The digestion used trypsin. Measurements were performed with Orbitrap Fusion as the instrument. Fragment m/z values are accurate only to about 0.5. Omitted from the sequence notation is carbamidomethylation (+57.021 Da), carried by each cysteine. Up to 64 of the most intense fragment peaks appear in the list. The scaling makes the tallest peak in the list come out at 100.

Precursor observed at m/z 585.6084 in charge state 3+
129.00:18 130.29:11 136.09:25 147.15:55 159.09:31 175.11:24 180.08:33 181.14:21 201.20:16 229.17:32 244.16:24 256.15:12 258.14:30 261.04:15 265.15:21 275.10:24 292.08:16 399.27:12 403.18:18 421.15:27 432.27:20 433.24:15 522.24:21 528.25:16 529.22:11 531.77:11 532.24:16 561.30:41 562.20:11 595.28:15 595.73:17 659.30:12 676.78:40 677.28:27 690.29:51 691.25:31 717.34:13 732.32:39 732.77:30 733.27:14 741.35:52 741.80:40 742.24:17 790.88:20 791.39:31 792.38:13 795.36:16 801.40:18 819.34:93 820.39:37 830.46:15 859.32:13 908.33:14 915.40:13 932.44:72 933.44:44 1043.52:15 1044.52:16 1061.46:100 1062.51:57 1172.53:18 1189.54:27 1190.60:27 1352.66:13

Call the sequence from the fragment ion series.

The 3+ precursor at m/z 585.6084 corresponds to a neutral mass of 1753.803 Da.

y series read C-terminus first; origin at water plus a proton (19.018):
y1 147.15: +128.13 = K/Q
y3 432.27: +285.12 = maybe E + R, or V + W; order not shown
y4 561.30: +129.03 = E
y5 690.29: +128.99 = E
y6 819.34: +129.05 = E
y7 932.44: +113.10 = L/I
y8 1061.46: +129.02 = E
y9 1189.54: +128.08 = K/Q
y10 1352.66: +163.12 = Y
Delta mass, final y ion to intact peptide (MH+): 402.15 = unidentified residues

b ions, from the N-terminus, starting at a proton (1.007):
b2 175.11: +174.10 = maybe S + S
b4 403.18: +228.07 = maybe D + L/I, or E + V, or M + P, or N + N; order not shown

Putting the steps together: (174.10 Da)(228.07 Da)Y(K/Q)ELEEE(285.12 Da)(K/Q). This is not a full sequence. Any L could be I.

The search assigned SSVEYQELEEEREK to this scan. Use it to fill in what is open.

174.10 Da is SS, whose residues add up to 174.064.
228.07 Da is VE, whose residues add up to 228.111.
285.12 Da is RE, whose residues add up to 285.144.
The peptide's calculated mass is 1753.801 Da.

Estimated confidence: very high
Ion assignments: [(1061.46, "y(8)"), (819.34, "y(6)"), (932.44, "y(7)"), (1062.51, "y(8) M+1"), (147.15, "y(1)"), (741.35, "y(11)++"), (690.29, "y(5)"), (933.44, "y(7) M+1"), (561.30, "y(4)"), (676.78, "y(10)++"), (820.39, "y(6) M+1"), (258.14, "y(2)-H2O"), (1189.54, "y(9)"), (136.09, "imm Y"), (175.11, "b(2)"), (432.27, "y(3)"), (790.88, "y(12)++"), (801.40, "y(6)-H2O"), (403.18, "b(4)"), (1172.53, "y(9)-NH3"), (595.73, "y(9)++"), (1043.52, "y(8)-H2O"), (915.40, "y(7)-NH3"), (1352.66, "y(10)"), (256.15, "b(3)-H2O"), (562.20, "y(4) M+1")]